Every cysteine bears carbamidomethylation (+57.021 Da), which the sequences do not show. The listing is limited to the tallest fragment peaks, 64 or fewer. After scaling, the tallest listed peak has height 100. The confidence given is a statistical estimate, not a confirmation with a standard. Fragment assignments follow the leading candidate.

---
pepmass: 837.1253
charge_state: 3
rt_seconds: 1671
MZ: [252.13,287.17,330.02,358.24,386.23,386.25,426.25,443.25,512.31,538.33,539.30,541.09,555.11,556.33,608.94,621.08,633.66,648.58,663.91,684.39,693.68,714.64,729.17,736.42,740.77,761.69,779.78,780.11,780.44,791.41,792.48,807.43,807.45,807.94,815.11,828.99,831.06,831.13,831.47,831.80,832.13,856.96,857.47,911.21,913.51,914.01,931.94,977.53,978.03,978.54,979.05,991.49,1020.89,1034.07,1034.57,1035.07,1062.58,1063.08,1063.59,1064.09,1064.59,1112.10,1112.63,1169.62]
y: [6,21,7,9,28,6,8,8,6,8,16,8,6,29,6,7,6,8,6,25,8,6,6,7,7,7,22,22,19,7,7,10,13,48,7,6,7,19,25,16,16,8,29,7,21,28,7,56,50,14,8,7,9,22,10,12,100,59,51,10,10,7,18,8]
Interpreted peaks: {"1112.63": "y9", "663.91": "y11++ +LT", "807.45": "y14++ +GDD", "914.01": "y16++ +IV", "977.53": "y17++ +Q", "1034.07": "y18++ +I", "1062.58": "y19++ +G", "1112.10": "y20++ +V", "1169.62": "y21++ +N", "780.11": "y21+++", "386.23": "b4", "443.25": "b5 +G", "556.33": "b6 +I", "684.39": "b7 +Q", "426.25": "b5-NH3", "538.33": "b6-H2O", "539.30": "b6-NH3", "358.24": "a4", "780.44": "b8-NH3 or y6-H2O", "831.47": "p-H2O+++"}
First choice: TANVGIQIVGDDLTVTNPKRIER [90%]
PTMs: none; Calculated mass: 2508.3660 Da; Precursor mass error: -4.7 ppm; Matched intensity: 43%; Protein match: Gamma-enolase (ENO2, P09104); Protein positions: 308-330; Species: Homo sapiens; Specificity: one end was not made by the enzyme; Residues the ladder does not order: T1-A2, I8-V9, G10-D12, L13-T14, V15-R23

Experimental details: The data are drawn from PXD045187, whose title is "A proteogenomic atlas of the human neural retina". Species of origin: Homo sapiens. Conditions of this sample: material: neural retina; clinical group: healthy (no visual impairment). Proteins were proteolysed with chymotrypsin. The measurements were made on timsTOF Pro 2. Fragment m/z values are accurate only to about 0.5.